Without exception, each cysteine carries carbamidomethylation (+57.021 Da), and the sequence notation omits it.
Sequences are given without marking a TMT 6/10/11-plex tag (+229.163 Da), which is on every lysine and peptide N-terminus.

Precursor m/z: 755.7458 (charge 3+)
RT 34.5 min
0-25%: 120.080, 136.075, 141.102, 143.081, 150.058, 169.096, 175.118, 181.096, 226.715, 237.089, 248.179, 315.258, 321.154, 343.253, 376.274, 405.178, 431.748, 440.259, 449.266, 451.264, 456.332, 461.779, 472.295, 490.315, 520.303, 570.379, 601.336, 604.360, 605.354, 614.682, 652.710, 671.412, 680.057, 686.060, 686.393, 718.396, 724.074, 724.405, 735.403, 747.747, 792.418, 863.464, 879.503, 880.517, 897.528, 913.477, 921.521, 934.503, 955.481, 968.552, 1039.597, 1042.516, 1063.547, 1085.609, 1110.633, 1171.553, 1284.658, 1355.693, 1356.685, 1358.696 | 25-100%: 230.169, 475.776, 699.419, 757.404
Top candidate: IINEPTAAALSYGMNNK (99%)
Chemical formula: C94[13C]8H167N23[15N]2O30S | Error: -3.7 ppm | Intensity explained: 34% | Bonds covered: 15 of 16 | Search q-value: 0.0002 | Neutral mass: 2264.216 Da
Interpreted peaks: 136.075 -> imm Y, 230.169 -> intact tag, 315.258 -> a1, 343.253 -> b1, 376.274 -> y1, 456.332 -> b2, 490.315 -> y2, 570.379 -> b3, 604.360 -> y3, 605.354 -> y3 M+1, 699.419 -> b4, 735.403 -> y4, 792.418 -> y5, 879.503 -> b6-H2O, 880.517 -> b6-H2O M+1, 897.528 -> b6, 955.481 -> y6, 968.552 -> b7, 1039.597 -> b8, 1042.516 -> y7, 1110.633 -> b9

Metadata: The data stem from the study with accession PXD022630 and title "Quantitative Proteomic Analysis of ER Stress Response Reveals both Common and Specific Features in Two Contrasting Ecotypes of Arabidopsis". Organism of origin: Arabidopsis thaliana. The study compares the proteome response to endoplasmic reticulum stress, induced by tunicamycin, in seedlings of two Arabidopsis ecotypes (Col and Ler) differing in stress sensitivity, with a bzip28 bzip60 double mutant in the Col background as a further control. Untreated and treated seedlings were analysed in three biological replicates using TMT isobaric labelling, so each run holds a mix of conditions. Whole 9-day-old seedlings treated 12 h with 5 µg/mL tunicamycin or untreated; urea lysis, TCA precipitation, trypsin digestion, TMT labelling, high-pH reverse-phase fractionation, nanoLC-MS/MS on Q Exactive Plus. Sample details: material: whole seedlings. Enzyme: trypsin. The peptide ions were fragmented by HCD.